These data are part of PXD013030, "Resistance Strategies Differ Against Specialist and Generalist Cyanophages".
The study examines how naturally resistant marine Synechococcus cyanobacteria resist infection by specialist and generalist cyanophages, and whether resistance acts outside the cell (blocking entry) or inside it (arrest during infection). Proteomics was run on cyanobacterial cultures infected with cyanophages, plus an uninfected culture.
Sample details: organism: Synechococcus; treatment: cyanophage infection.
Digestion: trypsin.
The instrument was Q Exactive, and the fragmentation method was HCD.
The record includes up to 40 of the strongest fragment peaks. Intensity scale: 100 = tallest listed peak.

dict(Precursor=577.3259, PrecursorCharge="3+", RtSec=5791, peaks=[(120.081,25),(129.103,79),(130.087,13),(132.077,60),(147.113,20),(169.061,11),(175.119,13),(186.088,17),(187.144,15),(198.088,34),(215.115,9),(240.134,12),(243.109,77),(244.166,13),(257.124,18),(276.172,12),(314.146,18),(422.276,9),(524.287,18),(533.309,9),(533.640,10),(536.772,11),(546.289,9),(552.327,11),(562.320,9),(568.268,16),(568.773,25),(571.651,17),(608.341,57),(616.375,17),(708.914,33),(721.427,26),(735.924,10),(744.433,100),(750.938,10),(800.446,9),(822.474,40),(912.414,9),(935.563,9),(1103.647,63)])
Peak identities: Imm-F = 120.081 | y1-H2O = 129.103 | y1-NH3 = 130.087 | y1 = 147.113 | internal GQ = 186.088 | a2 = 215.115 | b2 = 243.109 | internal QAG = 257.124 | internal FK = 276.172 | b3 = 314.146 | y3 = 422.276 | y4-H2O = 533.309 | y10²⁺ = 552.327 | prec-NH3³⁺ = 571.651 | y5 = 608.341 | y11²⁺ = 616.375 | y13²⁺ = 708.914 | y6 = 721.427 | y14-NH3²⁺ = 735.924 | y14²⁺ = 744.433 | y7 = 822.474 | y8 = 935.563 | y10 = 1103.647
What it could be: {"[Carbamidomethyl]-GQAGQKPALTIGEFKK": "moderate, 70%"}
Precursor neutral mass: 1728.956 Da